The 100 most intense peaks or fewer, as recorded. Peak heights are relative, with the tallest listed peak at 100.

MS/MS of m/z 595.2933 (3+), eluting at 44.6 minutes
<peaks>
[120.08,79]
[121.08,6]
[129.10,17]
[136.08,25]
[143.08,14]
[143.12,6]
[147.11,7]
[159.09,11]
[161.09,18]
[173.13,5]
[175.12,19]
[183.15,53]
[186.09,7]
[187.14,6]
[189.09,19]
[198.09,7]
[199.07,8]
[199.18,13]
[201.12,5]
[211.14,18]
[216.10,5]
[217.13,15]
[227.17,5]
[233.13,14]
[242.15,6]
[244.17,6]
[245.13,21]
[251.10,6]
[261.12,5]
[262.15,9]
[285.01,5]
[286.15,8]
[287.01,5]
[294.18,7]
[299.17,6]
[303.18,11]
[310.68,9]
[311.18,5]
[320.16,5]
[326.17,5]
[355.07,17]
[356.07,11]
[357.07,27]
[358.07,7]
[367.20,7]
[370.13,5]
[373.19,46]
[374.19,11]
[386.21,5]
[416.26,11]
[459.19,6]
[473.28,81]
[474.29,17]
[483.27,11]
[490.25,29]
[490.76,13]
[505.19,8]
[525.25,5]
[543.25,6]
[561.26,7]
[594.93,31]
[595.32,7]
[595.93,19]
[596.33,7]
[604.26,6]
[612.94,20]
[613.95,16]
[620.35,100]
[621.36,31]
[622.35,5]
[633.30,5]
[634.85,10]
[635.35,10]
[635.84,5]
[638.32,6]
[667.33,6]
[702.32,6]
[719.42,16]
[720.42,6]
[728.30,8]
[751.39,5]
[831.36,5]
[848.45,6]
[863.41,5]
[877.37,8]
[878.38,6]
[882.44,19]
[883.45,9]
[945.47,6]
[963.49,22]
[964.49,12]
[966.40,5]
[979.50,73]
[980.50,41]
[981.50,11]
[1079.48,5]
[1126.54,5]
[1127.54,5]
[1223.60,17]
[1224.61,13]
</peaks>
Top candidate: STPFQPYS(fo)EVFGIQR, tentative; else STPFQPYS(fo)EVFGLQR, tentative
The sequence fits with Ile and with Leu.
Observed mass: 1782.858 Da
Peaks accounted for for the leading candidate: y1 at 175.12 | y2 at 303.18 | y3 at 416.26 | y4 at 473.28 | y5 at 620.35 | y5^2+ at 310.68 | y6 at 719.42 | y7 at 848.45 | y8 at 963.49 | y9 at 1126.54 | y10 at 1223.60 | b2 at 189.09 | b5 at 561.26 | y2-17 at 286.15 | y8-18 at 945.47 | y11-18^2+ at 667.33 | b5-18 at 543.25 | a2 at 161.09 | internal-GIQ at 299.17 | internal-PFQ at 373.19 | internal-PYS(fo)E at 505.19 | internal-PYS(fo)EV at 604.26 | internal-PFQPY at 633.30 | immonium F at 120.08 | immonium Y at 136.08 | immonium F iso1 at 121.08 | y5^2+ iso1 at 311.18 | internal-PFQ iso1 at 374.19 | y4 iso1 at 474.29 | y5 iso1 at 621.36 | y6 iso1 at 720.42 | y8 iso1 at 964.49 | y9 iso1 at 1127.54 | y10 iso1 at 1224.61

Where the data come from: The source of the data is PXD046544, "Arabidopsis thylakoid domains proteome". The biological material was derived from Arabidopsis thaliana. The study maps the protein composition of thylakoid membrane domains (grana, grana margins or connecting domain, curvature, stroma lamellae) in Arabidopsis. Thylakoids were fractionated by digitonin solubilisation and differential centrifugation, and fractions were analysed by shotgun proteomics. The two runs here are a grana and a stroma lamellae fraction. Conditions of this sample: strain: Col-0; genotype: wild type; material: thylakoid grana fraction. Proteins were cut into peptides with trypsin. Data were collected with HCD fragmentation on Q Exactive.